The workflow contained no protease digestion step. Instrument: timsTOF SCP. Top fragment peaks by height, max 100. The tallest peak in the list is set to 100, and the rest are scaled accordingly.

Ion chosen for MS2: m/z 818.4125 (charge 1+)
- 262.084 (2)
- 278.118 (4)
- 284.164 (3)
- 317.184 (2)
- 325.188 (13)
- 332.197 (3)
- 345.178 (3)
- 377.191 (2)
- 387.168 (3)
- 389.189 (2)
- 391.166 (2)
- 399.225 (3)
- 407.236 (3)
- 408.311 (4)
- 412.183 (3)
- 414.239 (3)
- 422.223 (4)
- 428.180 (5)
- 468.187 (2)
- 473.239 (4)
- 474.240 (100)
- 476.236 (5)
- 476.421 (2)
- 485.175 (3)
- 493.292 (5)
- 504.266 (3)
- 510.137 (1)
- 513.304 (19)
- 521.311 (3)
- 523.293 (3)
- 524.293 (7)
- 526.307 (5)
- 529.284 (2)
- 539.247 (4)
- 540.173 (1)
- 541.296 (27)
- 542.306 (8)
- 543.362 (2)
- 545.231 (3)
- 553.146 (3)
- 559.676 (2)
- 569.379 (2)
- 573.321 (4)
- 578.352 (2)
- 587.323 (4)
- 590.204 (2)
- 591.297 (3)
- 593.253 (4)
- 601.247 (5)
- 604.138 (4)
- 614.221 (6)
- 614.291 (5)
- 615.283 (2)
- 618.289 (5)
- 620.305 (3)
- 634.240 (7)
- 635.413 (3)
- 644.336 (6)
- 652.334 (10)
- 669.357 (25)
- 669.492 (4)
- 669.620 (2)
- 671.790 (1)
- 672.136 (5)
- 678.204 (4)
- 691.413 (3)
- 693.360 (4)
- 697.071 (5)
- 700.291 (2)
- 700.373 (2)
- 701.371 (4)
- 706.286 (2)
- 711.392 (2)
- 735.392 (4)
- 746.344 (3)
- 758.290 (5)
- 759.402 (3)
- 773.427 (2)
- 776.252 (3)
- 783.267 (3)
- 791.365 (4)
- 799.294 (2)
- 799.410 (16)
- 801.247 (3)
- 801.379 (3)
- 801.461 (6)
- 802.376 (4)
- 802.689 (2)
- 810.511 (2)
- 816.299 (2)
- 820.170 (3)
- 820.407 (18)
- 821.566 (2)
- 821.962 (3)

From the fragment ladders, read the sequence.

The precursor at m/z 818.4125, charge 1+, has a neutral mass of 817.405 Da.

y series, reading in from the C-terminus, initial value water plus a proton (19.018):
y2 278.118: +259.100 = perhaps C + R, or M + Q (order unknown)
y3 377.191: +99.073 = V
y4 474.240: +97.049 = P
y5 587.323: +113.083 = L/I
Gap between the last y ion and the whole peptide (MH+): 231.09 = perhaps C + K (order unknown)

With a proton (1.007) as the starting point, the b ladder from the N-terminus reads:
b ion 345.178: +344.171 = a stretch of undetermined residues
b ion 541.296: +196.118 = perhaps P + V (order unknown)
b ion 669.357: +128.061 = Q
Going from the last b ion to the whole peptide (MH+ minus water): 131.04 = M

Together the steps give [gap 231.09]LPVQM, with each open stretch written as its mass. Mass does not tell L from I, so L stands for either.

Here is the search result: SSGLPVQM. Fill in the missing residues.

- SSG: calculated 231.086, observed 231.09
The whole peptide comes to 817.400 Da, against 817.405 measured.

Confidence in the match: near certain, 98%
Labelled peaks:
- 278.118: y2
- 377.191: y3
- 474.240: y4
- 587.323: y5
- 345.178: b4
- 541.296: b6
- 669.357: b7
- 523.293: b6-H2O
- 652.334: b7-NH3
- 317.184: a4
- 513.304: a6
- 801.379: prec-NH3
- 325.188: PVQ internal
- 542.306: b6+i